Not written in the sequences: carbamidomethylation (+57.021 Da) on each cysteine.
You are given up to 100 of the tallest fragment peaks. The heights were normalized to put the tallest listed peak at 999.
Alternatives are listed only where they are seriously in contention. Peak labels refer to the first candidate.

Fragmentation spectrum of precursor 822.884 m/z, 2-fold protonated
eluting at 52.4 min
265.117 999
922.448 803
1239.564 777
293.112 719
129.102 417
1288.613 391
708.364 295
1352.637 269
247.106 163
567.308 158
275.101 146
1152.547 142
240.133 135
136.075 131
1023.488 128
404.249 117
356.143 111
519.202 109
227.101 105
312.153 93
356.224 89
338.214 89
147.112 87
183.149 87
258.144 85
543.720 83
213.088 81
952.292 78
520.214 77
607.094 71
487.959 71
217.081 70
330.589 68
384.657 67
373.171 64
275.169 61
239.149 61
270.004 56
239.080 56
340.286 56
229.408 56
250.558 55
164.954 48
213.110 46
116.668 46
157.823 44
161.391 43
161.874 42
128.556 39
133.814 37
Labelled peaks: 147.11 (y1), 404.25 (y3), 567.31 (y4), 922.45 (y7), 1023.49 (y8), 1152.55 (y9), 1239.56 (y10), 1352.64 (y11), 293.11 (b2), 129.10 (y1-H2O), 258.14 (y2-H2O), 275.10 (b2-H2O), 265.12 (a2), 217.08 (SE internal), 227.10 (PE internal), 356.14 (PEE internal), 136.08 (imm(Y))
Ranking:
1. EYISETPEEYKEK (99%)
PTMs: none | Calculated monoisotopic mass: 1643.7566 Da | Observed mass: 1643.753 Da | Order not shown by the fragments: E1-Y2, P7-E9, K11-E12

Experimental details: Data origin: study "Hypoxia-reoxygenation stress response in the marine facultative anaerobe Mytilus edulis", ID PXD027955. The sample originates from Mytilus edulis. Experimental condition: material: digestive gland mitochondria; extract: phosphoprotein enrichment; treatment: hypoxia-reoxygenation (10 min anoxia, 15 min reoxygenation). Proteins were cut into peptides with trypsin. What were the spectra measured on? Q Exactive.